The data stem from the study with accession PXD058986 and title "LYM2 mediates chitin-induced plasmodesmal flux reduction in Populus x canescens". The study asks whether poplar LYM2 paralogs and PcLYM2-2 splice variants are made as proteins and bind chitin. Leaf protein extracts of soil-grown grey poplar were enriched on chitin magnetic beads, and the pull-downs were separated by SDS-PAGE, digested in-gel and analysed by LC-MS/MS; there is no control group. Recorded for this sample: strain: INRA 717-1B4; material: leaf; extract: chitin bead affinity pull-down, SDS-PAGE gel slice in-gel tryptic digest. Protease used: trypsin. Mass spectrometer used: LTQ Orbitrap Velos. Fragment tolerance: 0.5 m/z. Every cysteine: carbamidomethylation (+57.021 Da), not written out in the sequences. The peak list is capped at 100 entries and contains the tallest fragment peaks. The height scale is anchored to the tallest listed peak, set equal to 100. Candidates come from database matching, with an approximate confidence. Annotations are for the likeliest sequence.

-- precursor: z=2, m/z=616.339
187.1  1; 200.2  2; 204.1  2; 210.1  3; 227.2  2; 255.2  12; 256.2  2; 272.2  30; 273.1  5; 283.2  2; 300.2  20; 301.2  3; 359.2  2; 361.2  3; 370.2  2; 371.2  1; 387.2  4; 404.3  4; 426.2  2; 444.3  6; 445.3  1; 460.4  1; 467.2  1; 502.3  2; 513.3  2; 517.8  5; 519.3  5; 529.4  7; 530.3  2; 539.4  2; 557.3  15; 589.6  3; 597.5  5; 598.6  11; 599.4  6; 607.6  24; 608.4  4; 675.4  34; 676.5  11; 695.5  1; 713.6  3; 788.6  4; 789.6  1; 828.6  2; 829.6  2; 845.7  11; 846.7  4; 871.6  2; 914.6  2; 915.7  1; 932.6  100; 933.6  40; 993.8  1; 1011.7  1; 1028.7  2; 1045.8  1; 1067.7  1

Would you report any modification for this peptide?
None.

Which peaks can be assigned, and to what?
204.1 y2 +GK, 404.3 y4 +SI, 519.3 y5 +D, 675.4 y7 +GV, 788.6 y8 +I, 845.7 y9 +G, 932.6 y10 +S, 300.2 b2 +WI, 444.3 b4 +SG, 557.3 b5 +I, 713.6 b7 +GV, 914.6 y10-H2O, 426.2 b4-H2O, 539.4 b5-H2O, 272.2 a2, 529.4 a5, 607.6 p-H2O 2+, 445.3 b4 isotope, 676.5 y7 isotope, 789.6 y8 isotope, 846.7 y9 isotope, 915.7 y10-H2O isotope, 933.6 y10 isotope

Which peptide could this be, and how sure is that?
WISGIGVDSIGK [99%]

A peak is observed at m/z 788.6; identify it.
For m/z 788.6, the assignment is y8: the last 8 residues (IGVDSIGK), charge 1+.

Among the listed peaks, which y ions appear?
y2, y4, y5, y7, y8, y9 and y10.